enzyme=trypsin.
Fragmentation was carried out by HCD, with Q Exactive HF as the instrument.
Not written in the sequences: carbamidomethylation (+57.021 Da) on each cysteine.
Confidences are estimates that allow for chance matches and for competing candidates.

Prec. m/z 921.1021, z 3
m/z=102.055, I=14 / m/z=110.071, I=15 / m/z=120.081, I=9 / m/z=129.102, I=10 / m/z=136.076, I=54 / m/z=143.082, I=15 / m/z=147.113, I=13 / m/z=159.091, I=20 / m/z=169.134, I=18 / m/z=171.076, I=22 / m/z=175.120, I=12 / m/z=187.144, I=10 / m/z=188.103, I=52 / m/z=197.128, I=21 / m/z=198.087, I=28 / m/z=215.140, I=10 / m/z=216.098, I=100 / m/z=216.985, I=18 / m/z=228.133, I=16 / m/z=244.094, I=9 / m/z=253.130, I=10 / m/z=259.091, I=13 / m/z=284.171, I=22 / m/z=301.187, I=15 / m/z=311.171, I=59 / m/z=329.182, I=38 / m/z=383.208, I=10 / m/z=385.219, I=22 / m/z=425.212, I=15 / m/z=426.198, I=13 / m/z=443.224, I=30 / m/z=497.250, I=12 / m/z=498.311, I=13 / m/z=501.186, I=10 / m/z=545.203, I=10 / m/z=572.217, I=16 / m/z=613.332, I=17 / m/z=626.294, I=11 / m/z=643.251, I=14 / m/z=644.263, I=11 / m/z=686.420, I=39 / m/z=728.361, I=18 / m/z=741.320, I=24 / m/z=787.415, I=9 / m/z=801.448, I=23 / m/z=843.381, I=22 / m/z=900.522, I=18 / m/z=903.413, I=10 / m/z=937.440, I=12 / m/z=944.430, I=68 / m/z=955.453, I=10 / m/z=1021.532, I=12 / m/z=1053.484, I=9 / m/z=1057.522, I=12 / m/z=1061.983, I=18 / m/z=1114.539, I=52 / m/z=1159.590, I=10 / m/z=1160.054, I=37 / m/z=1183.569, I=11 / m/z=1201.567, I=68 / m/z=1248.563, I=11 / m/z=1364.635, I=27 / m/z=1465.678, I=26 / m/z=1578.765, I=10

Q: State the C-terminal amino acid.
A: Lysine [K].

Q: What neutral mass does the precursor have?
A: 2760.284 Da, calculated as (m/z − 1.00728) × 3.

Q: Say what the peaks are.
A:
147.11	y(1)
284.17	y(2)
385.22	y(3)
613.33	y(5)
728.36	y(6)
843.38	y(7)
944.43	y(8)
1057.52	y(9)
1114.54	y(10)
1201.57	y(11)
1364.64	y(12)
1465.68	y(13)
1578.77	y(14)
1061.98	y(18)^2
1160.05	y(20)^2
216.10	b(2)
329.18	b(3)
443.22	b(4)
129.10	y(1)-H2O
1183.57	y(11)-H2O
903.41	y(16)-NH3^2
198.09	b(2)-H2O
311.17	b(3)-H2O
425.21	b(4)-H2O
426.20	b(4)-NH3
188.10	a(2)
301.19	a(3)
169.13	int. PV-CO
187.14	int. TL-CO
197.13	int. PV
215.14	int. TL
228.13	int. LN
244.09	int. NE
383.21	int. PVW
497.25	int. NPVW
545.20	int. WNED
626.29	int. PVWNE
741.32	int. PVWNED
102.06	immonium E
110.07	immonium H
136.08	immonium Y
159.09	immonium W

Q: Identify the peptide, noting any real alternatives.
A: NTLNPVWNEDLTYSGITDDDITHK, 99%

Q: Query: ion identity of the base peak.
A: The ion observed at m/z 216.098 is b(2). It represents the first 2 residues (NT), charge 1+.

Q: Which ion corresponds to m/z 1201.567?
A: m/z 1201.567 is y(11): the last 11 residues (SGITDDDITHK), charge 1+.

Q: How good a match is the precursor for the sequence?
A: A theoretical m/z of 921.1032 puts the error at -1.2 ppm.